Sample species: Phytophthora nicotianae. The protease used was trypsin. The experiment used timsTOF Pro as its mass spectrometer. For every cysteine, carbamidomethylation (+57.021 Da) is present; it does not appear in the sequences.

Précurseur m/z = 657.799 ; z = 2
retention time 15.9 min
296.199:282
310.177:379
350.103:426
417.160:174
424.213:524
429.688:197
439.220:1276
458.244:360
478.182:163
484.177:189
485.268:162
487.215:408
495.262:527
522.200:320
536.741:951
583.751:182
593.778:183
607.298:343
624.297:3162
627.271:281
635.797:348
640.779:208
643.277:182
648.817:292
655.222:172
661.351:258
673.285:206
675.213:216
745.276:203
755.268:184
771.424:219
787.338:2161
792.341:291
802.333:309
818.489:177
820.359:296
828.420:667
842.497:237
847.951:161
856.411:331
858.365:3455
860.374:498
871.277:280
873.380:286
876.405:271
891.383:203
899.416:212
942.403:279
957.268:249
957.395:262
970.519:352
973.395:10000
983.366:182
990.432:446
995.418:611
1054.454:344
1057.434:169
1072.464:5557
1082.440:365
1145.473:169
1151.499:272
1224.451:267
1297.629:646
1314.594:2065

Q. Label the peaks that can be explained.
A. 310.177 [y2], 424.213 [y3], 495.262 [y4], 624.297 [y5], 787.338 [y6], 858.365 [y7], 429.688 [y7^2], 973.395 [y8], 1072.464 [y9], 536.741 [y9^2], 891.383 [b8], 1054.454 [y9-18], 439.220 [b4-18], 673.285 [b6-18], 802.333 [b7-18], 873.380 [b8-18], 1314.594 [precursor], 350.103 [internal DAM[Dioxidation]]

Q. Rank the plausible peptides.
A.
1. ELVDAM[Dioxidation]EANYK, 0.90

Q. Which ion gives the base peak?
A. The ion y8 accounts for m/z 973.395: the last 8 residues (DAMEANYK), charge 1+.

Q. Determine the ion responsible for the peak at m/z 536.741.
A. m/z 536.741 is due to y9^2, that is, the last 9 residues (VDAMEANYK), charge 2+.